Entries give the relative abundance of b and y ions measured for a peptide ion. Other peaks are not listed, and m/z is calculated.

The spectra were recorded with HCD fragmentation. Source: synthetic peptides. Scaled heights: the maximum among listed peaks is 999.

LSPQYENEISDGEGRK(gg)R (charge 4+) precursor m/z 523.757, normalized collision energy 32
<peaks>
> 175.119;20 [y1]
> 201.123;70 [b2]
> 315.693;50 [y4^2+]
> 408.725;330 [y6^2+]
> 426.235;40 [b4]
> 466.239;100 [y7^2+]
> 509.755;999 [y8^2+]
> 566.297;390 [y9^2+]
> 589.298;30 [b5]
> 630.818;110 [y10^2+]
> 631.301;110 [y15^3+]
> 687.840;180 [y11^2+]
> 718.341;20 [b6]
> 752.361;40 [y12^2+]
> 832.384;20 [b7]
> 833.893;100 [y13^2+]
> 897.922;30 [y14^2+]
> 961.426;30 [b8]
</peaks>

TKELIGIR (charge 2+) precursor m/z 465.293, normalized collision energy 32
<peaks>
> 175.119;60 [y1]
> 230.150;160 [b2]
> 345.224;150 [y3]
> 359.193;100 [b3]
> 414.769;110 [y7^2+]
> 458.309;170 [y4]
> 472.277;30 [b4]
> 571.393;350 [y5]
> 700.435;999 [y6]
> 828.530;20 [y7]
</peaks>

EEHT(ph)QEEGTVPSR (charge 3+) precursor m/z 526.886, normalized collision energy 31
<peaks>
> 175.119;100 [y1]
> 180.106;120 [y3^2+]
> 229.640;20 [y4^2+]
> 259.092;20 [b2]
> 262.151;40 [y2]
> 359.204;999 [y3]
> 396.151;30 [b3]
> 417.637;20 [b6^2+]
> 458.272;200 [y4]
> 482.158;10 [b7^2+]
> 559.320;110 [y5]
> 577.165;10 [b4]
> 616.341;410 [y6]
> 705.224;40 [b5]
> 745.384;110 [y7]
> 834.267;80 [b6]
> 963.309;20 [b7]
> 1020.331;10 [b8]
> 1121.378;20 [b9]
</peaks>

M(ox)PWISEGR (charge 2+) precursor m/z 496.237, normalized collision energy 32
<peaks>
> 175.119;90 [y1]
> 232.140;300 [y2]
> 245.095;90 [b2]
> 361.183;70 [y3]
> 374.193;30 [y6^2+]
> 422.719;300 [y7^2+]
> 431.175;180 [b3]
> 448.215;849 [y4]
> 544.259;20 [b4]
> 561.299;999 [y5]
> 631.291;20 [b5]
> 747.378;619 [y6]
> 844.431;320 [y7]
</peaks>

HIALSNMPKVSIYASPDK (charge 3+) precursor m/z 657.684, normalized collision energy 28
<peaks>
> 147.113;54 [y1]
> 251.150;436 [b2]
> 262.140;36 [y2]
> 322.187;54 [b3]
> 359.193;236 [y3]
> 435.271;54 [b4]
> 446.225;91 [y4]
> 517.262;73 [y5]
> 522.303;18 [b5]
> 546.305;91 [b10^2+]
> 589.821;36 [b11^2+]
> 602.832;164 [y11^2+]
> 636.346;145 [b6]
> 646.363;18 [b12^2+]
> 668.352;18 [y12^2+]
> 680.325;109 [y6]
> 725.374;36 [y13^2+]
> 767.387;272 [b7]
> 768.890;73 [y14^2+]
> 793.409;54 [y7]
> 806.929;18 [b15^2+]
> 825.432;109 [y15^2+]
> 860.951;999 [y16^2+]
> 880.441;236 [y8]
> 912.969;36 [b17^2+]
> 917.493;254 [y17^2+]
> 979.509;145 [y9]
> 1107.604;36 [y10]
> 1204.657;164 [y11]
</peaks>

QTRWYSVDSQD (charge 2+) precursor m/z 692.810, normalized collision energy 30
<peaks>
> 134.045;80 [y1]
> 230.114;60 [b2]
> 262.103;410 [y2]
> 349.135;210 [y3]
> 386.215;150 [b3]
> 464.162;60 [y4]
> 518.746;180 [b8^2+]
> 562.262;200 [b9^2+]
> 572.294;140 [b4]
> 735.357;420 [b5]
> 822.389;430 [b6]
> 921.458;899 [b7]
> 1036.485;999 [b8]
> 1123.517;310 [b9]
</peaks>

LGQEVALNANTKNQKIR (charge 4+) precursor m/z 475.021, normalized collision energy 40
<peaks>
> 171.113;310 [b2]
> 175.119;679 [y1]
> 288.203;350 [y2]
> 299.171;480 [b3]
> 329.703;30 [y5^2+]
> 393.751;150 [y6^2+]
> 416.298;280 [y3]
> 428.214;300 [b4]
> 444.275;320 [y7^2+]
> 501.296;340 [y8^2+]
> 527.282;80 [b5]
> 536.815;420 [y9^2+]
> 544.357;340 [y4]
> 576.323;70 [y15^3+]
> 593.836;539 [y10^2+]
> 598.320;90 [b6]
> 650.378;210 [y11^2+]
> 658.399;999 [y5]
> 685.897;240 [y12^2+]
> 735.431;50 [y13^2+]
> 786.494;400 [y6]
> 799.952;20 [y14^2+]
> 887.542;360 [y7]
> 1001.585;320 [y8]
> 1072.622;140 [y9]
> 1186.665;120 [y10]
> 1299.749;20 [y11]
> 1370.786;20 [y12]
</peaks>

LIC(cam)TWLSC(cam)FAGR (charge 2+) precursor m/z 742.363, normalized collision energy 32
<peaks>
> 175.119;70 [y1]
> 227.175;290 [b2]
> 232.140;110 [y2]
> 303.178;70 [y3]
> 387.206;160 [b3]
> 450.246;110 [y4]
> 488.254;40 [b4]
> 610.277;200 [y5]
> 674.333;30 [b5]
> 697.309;999 [y6]
> 810.393;919 [y7]
> 996.472;749 [y8]
> 1097.520;649 [y9]
> 1257.550;799 [y10]
> 1370.634;20 [y11]
</peaks>

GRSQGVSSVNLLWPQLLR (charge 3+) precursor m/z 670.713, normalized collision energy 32
<peaks>
> 175.119;70 [y1]
> 288.203;30 [y2]
> 313.703;150 [y5^2+]
> 380.191;10 [b8^2+]
> 401.287;40 [y3]
> 406.742;60 [y6^2+]
> 486.242;10 [b5]
> 486.746;60 [b10^2+]
> 529.346;40 [y4]
> 543.289;180 [b11^2+]
> 585.310;90 [b6]
> 599.831;20 [b12^2+]
> 626.398;999 [y5]
> 672.342;60 [b7]
> 692.870;70 [b13^2+]
> 759.374;90 [b8]
> 812.478;679 [y6]
> 858.443;90 [b9]
> 925.562;270 [y7]
> 972.486;200 [b10]
> 1038.646;50 [y8]
> 1085.570;130 [b11]
> 1152.689;70 [y9]
> 1198.654;150 [b12]
> 1384.733;20 [b13]
</peaks>

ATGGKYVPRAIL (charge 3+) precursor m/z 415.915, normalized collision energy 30
<peaks>
> 132.102;180 [y1]
> 173.092;170 [b2]
> 245.186;10 [y2]
> 285.192;60 [y5^2+]
> 415.230;80 [b5]
> 416.258;130 [y7^2+]
> 465.761;80 [b9^2+]
> 472.324;30 [y4]
> 480.305;40 [y8^2+]
> 501.280;100 [b10^2+]
> 508.816;50 [y9^2+]
> 537.327;200 [y10^2+]
> 557.822;80 [b11^2+]
> 569.377;999 [y5]
> 578.293;140 [b6]
> 587.851;180 [y11^2+]
> 668.445;190 [y6]
> 677.362;20 [b7]
> 831.509;340 [y7]
> 959.604;10 [y8]
</peaks>